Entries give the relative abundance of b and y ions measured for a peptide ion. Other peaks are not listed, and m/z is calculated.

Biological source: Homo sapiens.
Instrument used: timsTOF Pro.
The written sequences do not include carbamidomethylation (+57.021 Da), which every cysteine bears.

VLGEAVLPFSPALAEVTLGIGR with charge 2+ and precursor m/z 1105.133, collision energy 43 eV
569.329   999 <b6>
682.413   991 <b7>
470.261   876 <b5>
232.140   835 <y2>
715.446   827 <y7>
515.330   745 <y5>
1430.800   745 <y14>
402.246   679 <y4>
399.224   647 <b4>
1196.700   573 <y12>
1527.853   483 <y15>
844.489   401 <y8>
616.378   385 <y6>
1013.567   221 <b10>
926.535   156 <b9>

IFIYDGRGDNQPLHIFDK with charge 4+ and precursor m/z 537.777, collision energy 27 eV
748.884   999 <y13²⁺>
261.160   815 <b2>
522.292   799 <y4>
869.488   761 <y7>
944.471   645 <y16²⁺>
806.397   592 <y14²⁺>
640.307   584 <b11²⁺>
659.351   446 <y5>
887.929   446 <y15²⁺>
772.435   361 <y6>
642.323   315 <y11²⁺>
435.248   277 <y7²⁺>
1279.607   215 <b11>

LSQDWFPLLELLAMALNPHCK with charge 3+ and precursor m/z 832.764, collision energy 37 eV
768.382   999 <y6>
860.468   785 <y15²⁺>
630.288   771 <b5>
444.209   763 <b4>
934.002   571 <y16²⁺>
655.298   457 <y5>
1229.620   335 <b10>
839.419   307 <y7>
1041.497   293 <y9>
970.460   285 <y8>
1084.555   278 <y18²⁺>

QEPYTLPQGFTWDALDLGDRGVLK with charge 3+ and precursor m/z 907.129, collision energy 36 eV
619.272   999 <b5>
1101.581   938 <y20²⁺>
355.161   851 <b3>
945.989   851 <y17²⁺>
994.515   722 <y18²⁺>
1051.057   648 <y19²⁺>
258.108   641 <b2>
1156.668   621 <y11>
518.225   601 <b4>
972.547   554 <y9>
572.388   500 <y5>
732.356   500 <b6>
857.520   486 <y8>
1231.639   419 <y22²⁺>
744.436   283 <y7>
1183.113   61 <y21²⁺>

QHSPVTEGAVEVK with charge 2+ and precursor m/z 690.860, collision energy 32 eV
266.125   999 <b2>
353.157   858 <b3>
1006.495   674 <b10>
246.181   666 <y2>
1135.538   641 <b11>
1028.562   500 <y10>
474.292   491 <y4>
602.351   483 <y6>
375.224   458 <y3>
549.278   458 <b5>
832.441   375 <y8>
907.427   291 <b9>
1115.594   250 <y11>

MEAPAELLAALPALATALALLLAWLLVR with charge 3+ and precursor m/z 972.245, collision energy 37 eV
1030.653   999 <y20²⁺>
686.435   610 <y5>
500.355   597 <y4>
983.640   564 <y8>
757.472   545 <y6>
855.428   513 <b8>
1096.724   396 <y9>
1110.586   357 <b11>
997.502   136 <b10>